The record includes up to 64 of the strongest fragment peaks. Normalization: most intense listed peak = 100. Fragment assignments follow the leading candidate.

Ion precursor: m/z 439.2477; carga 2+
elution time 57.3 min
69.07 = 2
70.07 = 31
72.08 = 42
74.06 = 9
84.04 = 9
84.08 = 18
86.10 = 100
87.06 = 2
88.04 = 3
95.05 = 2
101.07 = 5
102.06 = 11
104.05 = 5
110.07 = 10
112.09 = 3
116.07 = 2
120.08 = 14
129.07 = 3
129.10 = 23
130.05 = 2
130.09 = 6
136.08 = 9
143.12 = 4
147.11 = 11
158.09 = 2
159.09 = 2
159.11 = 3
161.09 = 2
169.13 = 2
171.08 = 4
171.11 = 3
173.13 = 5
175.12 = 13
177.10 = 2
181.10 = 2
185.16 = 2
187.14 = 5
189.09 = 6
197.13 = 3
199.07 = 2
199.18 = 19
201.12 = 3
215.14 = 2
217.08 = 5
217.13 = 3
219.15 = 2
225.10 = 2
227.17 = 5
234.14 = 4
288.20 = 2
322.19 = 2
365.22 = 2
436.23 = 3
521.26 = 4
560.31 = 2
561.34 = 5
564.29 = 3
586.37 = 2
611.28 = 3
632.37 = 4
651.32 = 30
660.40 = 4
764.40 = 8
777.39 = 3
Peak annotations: immonium Q-17 = 84.04 | immonium L/I = 86.10 | immonium N = 87.06 | immonium Q = 101.07 | immonium R-17 = 112.09 | immonium F = 120.08 | y1-17 = 158.09 | y1 = 175.12 | a2 = 199.18 | b2 = 227.17 | y3 = 436.23 | y4 = 564.29 | y5 = 651.32 | y6 = 764.40
Proposed peptide: ILSQFNR
Confidence: fairly confident, 95%
Not ruled out: -
Modified residues: none

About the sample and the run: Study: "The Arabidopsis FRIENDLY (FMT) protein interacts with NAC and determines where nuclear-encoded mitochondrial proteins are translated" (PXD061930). Taxonomy: Arabidopsis thaliana. The sample: material: seedlings; time: 8 days growth, 6 h biotin labelling; medium: liquid medium; extract: streptavidin-purified biotinylated proteins, on-bead trypsin digest. The digestion used trypsin. Mass spectrometer: Q Exactive Plus.